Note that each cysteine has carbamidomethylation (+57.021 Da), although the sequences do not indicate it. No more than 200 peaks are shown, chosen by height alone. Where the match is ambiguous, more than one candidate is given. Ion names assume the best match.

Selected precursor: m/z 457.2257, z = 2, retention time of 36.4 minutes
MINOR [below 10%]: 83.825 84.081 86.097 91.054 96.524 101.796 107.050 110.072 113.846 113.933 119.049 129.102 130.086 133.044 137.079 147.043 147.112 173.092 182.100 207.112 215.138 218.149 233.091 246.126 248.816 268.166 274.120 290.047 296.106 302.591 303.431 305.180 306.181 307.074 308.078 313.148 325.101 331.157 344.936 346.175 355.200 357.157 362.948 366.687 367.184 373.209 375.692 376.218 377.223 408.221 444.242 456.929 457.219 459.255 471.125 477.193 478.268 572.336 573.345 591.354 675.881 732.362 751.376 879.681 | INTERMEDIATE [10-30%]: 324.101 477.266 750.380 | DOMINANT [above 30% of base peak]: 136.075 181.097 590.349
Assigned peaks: 136.075 immonium Y | 590.349 y6+ | 477.266 y5+ | 324.101 b2+ | 750.380 y7+ | 376.218 y4+ | 305.180 y3+ | 591.354 y6+ M+1 | 86.097 immonium L/I | 137.079 immonium Y M+1 | 129.102 y1-H2O+ | 147.112 y1+ | 296.106 a2+ | 218.149 y2+ | 84.081 immonium K-NH3 | 130.086 y1-NH3+ | 246.126 internal-CL-CO | 572.336 y6-H2O+ | 325.101 b2+ M+1 | 478.268 y5+ M+1 | 375.692 y7++ | 274.120 internal-CL | 366.687 y7-H2O++ | 377.223 y4+ M+1 | 306.181 y3+ M+1 | 173.092 internal-TA | 732.362 y7-H2O+ | 215.138 internal-LT | 367.184 y7-NH3++ | 459.255 y5-H2O+ | 373.209 internal-LTAS | 133.044 immonium C(cam) | 573.345 y6-H2O+ M+1
Interpretation: YCLTASAK
Est. probability: 99%
Mods: only the fixed ones | Elemental formula: C39H64N10O13S | Share of listed intensity explained: 72% | Bond coverage: 7 of 7 | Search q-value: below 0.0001 | Protein: serine-type D-Ala-D-Ala carboxypeptidase (BATR1942_10020, A0ABM5LYH5) | Residues whose order the peaks leave open: none

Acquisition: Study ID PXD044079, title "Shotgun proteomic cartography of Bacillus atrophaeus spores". This sample is of Bacillus atrophaeus ATCC 9372 origin. The sample: strain: ATCC 9372; material: spores; extract: SDS-PAGE single band, trypsin digest. Cleaved with trypsin. The instrument used was Q Exactive HF.